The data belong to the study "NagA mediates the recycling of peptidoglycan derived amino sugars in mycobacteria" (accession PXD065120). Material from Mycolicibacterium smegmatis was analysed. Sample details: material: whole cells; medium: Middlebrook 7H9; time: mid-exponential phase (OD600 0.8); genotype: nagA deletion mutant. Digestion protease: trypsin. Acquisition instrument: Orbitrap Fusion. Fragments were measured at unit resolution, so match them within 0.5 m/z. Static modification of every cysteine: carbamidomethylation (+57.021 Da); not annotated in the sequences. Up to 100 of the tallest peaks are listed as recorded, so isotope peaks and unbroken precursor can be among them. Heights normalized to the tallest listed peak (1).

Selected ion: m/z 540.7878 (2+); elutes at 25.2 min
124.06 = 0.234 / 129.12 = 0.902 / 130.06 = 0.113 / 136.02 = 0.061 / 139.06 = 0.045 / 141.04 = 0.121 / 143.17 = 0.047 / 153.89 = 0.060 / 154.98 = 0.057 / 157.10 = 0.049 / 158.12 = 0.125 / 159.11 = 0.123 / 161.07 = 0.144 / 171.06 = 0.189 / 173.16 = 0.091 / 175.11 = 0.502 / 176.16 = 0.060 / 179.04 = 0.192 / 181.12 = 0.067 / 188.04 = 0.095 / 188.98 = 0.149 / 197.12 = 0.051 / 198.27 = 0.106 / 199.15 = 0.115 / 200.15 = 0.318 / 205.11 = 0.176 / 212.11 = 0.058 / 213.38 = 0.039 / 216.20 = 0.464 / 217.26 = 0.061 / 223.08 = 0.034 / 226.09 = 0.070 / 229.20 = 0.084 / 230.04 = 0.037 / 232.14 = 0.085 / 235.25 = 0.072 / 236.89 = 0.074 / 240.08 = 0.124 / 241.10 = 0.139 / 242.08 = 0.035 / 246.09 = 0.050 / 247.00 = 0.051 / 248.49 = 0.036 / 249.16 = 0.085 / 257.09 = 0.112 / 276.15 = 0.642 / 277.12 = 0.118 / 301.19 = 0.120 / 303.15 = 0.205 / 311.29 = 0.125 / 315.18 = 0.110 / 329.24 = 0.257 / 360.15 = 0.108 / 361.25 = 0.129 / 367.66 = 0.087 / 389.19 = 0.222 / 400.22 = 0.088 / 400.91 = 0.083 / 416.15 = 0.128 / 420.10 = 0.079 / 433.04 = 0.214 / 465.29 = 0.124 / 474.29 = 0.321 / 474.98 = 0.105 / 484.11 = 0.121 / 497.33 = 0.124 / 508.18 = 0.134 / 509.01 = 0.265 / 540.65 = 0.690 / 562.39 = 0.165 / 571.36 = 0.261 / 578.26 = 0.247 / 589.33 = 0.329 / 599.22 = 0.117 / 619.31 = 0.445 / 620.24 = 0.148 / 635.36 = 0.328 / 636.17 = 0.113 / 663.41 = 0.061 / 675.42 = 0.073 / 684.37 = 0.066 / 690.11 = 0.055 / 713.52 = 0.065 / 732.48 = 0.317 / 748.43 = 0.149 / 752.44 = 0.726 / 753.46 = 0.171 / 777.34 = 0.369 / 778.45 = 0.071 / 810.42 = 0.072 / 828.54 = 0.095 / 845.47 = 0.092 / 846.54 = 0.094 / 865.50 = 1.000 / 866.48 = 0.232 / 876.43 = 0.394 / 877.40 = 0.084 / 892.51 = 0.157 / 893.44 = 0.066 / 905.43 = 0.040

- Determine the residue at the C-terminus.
  That is arginine (R).

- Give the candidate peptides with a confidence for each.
  SKLYDEAVR
ID confidence: 99%

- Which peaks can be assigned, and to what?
  865.50,y7
752.44,y6
175.11,y1
216.20,b2
589.33,y5
474.29,y4
571.36,y5-18
329.24,b3
866.48,y7 M+1
753.46,y6 M+1
311.29,b3-18
158.12,y1-17
497.33,y8^2+
301.19,a3
199.15,b2-17
136.02,immonium Y
157.10,y1-18